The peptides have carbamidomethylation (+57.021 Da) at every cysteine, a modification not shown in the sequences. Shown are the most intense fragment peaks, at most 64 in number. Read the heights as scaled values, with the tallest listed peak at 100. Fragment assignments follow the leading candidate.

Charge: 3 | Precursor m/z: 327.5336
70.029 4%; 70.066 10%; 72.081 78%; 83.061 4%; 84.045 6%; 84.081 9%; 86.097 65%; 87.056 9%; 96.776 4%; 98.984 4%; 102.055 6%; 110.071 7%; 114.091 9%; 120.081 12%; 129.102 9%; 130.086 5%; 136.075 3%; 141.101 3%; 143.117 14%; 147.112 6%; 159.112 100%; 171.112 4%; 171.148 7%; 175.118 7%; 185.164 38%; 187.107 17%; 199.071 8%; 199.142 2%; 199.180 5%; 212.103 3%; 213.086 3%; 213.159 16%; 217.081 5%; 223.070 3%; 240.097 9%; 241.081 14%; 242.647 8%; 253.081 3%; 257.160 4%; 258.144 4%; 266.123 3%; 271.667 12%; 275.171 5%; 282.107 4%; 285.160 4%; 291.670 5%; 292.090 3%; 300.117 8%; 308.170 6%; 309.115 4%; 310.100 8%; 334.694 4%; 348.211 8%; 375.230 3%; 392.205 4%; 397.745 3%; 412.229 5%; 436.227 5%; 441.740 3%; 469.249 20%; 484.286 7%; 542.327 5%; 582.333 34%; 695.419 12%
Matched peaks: 147.112 is y1, 275.171 is y2, 412.229 is y3, 469.249 is y4, 582.333 is y5, 291.670 is y5^2, 695.419 is y6, 348.211 is y6^2, 397.745 is y7^2, 187.107 is b2, 129.102 is y1-18, 130.086 is y1-17, 257.160 is y2-18, 258.144 is y2-17, 159.112 is a2, 143.117 is int. LG-28, 171.112 is int. LG, 171.148 is int. VV-28, 185.164 is int. VL-28, 199.142 is int. VV, 213.159 is int. VL, 266.123 is int. HQ, 308.170 is int. LGH, 436.227 is int. LGHQ, 72.081 is Imm-V, 84.045 is Imm-Q-17, 84.081 is Imm-K-17, 86.097 is Imm-L/I, 110.071 is Imm-H
Best hit: SVVLLGHQK (confidence 99%)
Modifications: none | Monoisotopic mass: 979.5815 Da | Intensity explained: 71% | Bond coverage: 7 of 8

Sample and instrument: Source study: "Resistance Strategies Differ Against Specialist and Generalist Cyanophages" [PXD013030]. Sample details: organism: Synechococcus; treatment: cyanophage infection. Digestion was done with trypsin. For these measurements the instrument was Q Exactive and fragmentation was done by HCD.